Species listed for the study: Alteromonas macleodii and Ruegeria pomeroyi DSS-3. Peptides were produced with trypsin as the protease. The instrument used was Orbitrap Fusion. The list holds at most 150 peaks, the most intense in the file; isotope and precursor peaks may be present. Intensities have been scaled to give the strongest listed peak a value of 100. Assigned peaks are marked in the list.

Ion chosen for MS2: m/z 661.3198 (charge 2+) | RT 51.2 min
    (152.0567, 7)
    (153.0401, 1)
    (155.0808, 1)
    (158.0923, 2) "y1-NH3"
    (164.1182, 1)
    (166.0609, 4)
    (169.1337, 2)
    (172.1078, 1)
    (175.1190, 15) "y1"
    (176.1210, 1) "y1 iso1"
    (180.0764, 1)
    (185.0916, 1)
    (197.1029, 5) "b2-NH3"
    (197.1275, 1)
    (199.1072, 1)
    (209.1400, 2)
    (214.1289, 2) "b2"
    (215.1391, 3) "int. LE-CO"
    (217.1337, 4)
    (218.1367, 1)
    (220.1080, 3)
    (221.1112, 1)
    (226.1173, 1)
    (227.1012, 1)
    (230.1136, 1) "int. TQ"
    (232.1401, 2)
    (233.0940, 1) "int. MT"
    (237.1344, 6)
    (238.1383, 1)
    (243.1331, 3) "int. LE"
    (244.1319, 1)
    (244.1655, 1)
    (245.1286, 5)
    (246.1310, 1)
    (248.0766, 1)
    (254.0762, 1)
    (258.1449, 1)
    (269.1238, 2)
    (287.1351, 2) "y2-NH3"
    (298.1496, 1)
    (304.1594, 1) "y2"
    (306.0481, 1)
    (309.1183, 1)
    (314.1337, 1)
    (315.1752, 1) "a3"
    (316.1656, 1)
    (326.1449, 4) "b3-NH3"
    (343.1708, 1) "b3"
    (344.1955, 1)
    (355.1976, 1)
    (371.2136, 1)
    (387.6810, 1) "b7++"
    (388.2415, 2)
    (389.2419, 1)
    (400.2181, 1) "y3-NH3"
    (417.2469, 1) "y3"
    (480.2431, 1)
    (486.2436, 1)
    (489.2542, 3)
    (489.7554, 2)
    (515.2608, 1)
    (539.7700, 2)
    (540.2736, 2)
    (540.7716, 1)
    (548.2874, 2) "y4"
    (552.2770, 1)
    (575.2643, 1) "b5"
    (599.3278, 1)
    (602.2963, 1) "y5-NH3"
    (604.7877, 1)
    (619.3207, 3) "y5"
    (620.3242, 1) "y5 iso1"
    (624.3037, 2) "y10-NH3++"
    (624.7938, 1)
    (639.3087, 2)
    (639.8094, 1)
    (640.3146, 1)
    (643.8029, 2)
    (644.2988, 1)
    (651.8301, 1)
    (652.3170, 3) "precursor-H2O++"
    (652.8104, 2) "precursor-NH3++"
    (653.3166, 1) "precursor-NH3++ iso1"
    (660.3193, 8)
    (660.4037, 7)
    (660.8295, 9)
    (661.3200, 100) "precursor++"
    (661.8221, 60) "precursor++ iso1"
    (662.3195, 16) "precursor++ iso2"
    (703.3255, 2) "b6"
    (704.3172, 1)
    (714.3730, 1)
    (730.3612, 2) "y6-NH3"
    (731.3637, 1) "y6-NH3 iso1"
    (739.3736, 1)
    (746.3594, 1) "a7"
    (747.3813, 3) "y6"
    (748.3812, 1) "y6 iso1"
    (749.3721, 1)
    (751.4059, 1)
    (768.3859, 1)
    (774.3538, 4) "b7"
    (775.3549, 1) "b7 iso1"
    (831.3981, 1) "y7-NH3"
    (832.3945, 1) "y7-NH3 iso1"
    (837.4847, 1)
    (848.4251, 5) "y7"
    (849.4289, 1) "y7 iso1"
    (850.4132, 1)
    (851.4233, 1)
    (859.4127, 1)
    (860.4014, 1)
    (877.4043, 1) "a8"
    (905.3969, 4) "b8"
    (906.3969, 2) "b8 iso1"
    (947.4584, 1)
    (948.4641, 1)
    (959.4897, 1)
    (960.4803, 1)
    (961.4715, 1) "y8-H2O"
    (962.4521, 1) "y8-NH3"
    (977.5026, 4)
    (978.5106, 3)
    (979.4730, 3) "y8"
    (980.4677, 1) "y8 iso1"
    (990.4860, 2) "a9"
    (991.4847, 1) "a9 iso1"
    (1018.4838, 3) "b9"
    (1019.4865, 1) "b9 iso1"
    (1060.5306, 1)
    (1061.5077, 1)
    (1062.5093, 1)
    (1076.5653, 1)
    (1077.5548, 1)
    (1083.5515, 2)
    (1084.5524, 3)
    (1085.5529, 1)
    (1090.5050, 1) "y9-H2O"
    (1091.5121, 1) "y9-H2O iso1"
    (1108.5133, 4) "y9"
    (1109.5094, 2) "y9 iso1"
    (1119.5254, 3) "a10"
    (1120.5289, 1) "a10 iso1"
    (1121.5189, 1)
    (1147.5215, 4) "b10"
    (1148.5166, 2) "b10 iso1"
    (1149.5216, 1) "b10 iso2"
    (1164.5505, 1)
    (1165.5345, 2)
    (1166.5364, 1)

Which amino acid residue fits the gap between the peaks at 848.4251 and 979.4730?
Gap 131.0479: methionine (M), residue mass 131.0405.

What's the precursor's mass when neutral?
Mass (neutral) 1320.625 Da, computed as (m/z − 1.00728) × 2.

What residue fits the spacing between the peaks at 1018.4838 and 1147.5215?
Observed 129.0377, residue mass 129.0426, matched to glutamate (E).

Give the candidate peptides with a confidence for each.
GREMTQAMLER 99%

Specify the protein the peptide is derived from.
Transcriptional regulator, LacI family (SPO3684, Q5LM80, Ruegeria pomeroyi), residues 232 to 242.

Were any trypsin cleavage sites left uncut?
1, after R2.